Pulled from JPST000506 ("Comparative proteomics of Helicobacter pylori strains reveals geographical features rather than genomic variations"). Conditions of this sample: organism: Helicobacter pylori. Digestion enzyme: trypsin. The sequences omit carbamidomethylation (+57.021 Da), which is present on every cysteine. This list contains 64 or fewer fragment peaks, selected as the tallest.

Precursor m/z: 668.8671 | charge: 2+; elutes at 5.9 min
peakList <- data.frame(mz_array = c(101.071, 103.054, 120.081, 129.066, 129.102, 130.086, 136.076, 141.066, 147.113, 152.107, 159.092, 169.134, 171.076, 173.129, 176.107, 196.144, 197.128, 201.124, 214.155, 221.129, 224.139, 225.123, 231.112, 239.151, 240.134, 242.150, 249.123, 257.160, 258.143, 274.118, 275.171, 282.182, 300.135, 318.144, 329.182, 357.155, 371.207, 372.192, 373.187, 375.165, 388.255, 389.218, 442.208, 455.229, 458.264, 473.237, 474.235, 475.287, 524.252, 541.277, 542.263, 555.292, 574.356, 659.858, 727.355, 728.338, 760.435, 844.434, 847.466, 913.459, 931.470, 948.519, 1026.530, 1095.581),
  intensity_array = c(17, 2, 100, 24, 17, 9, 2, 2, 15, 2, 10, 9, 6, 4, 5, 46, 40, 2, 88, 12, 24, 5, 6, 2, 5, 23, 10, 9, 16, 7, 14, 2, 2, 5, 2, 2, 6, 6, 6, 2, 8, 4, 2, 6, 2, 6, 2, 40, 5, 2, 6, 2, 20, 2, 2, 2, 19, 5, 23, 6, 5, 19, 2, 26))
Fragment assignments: 147.11 (y1), 275.17 (y2), 388.26 (y3), 475.29 (y4), 574.36 (y5), 760.44 (y6), 847.47 (y7), 948.52 (y8), 1095.58 (y9), 242.15 (b2), 389.22 (b3), 129.10 (y1-H2O), 130.09 (y1-NH3), 257.16 (y2-H2O), 258.14 (y2-NH3), 458.26 (y4-NH3), 224.14 (b2-H2O), 225.12 (b2-NH3), 371.21 (b3-H2O), 372.19 (b3-NH3), 473.24 (b4-NH3), 844.43 (b7-H2O), 931.47 (b8-H2O), 101.07 (a1), 214.16 (a2), 659.86 (precursor-H2O++), 173.13 (int(SL-CO)), 201.12 (int(SL)), 221.13 (int(FT-CO)), 231.11 (int(FT-H2O)), 249.12 (int(FT)), 274.12 (int(SW)), 329.18 (int(SLQ)), 357.16 (int(TSW-H2O)), 373.19 (int(SWV)), 375.17 (int(TSW)), 474.24 (int(TSWV)), 120.08 (immonium F), 159.09 (immonium W)
What it could be:
1) QIFTSWVSLQK: near certain, 99%
Mods: none; Molecular formula: C63H97N15O17; Calculated mass: 1335.7187 Da; Error: +0.7 ppm; Explained intensity: 76%; From protein: Cag pathogenicity island protein CagA (CagA, A0A097ZNM1); Residues: 123-133; Taxon: Helicobacter pylori; Residues whose order the peaks leave open: Q1-I2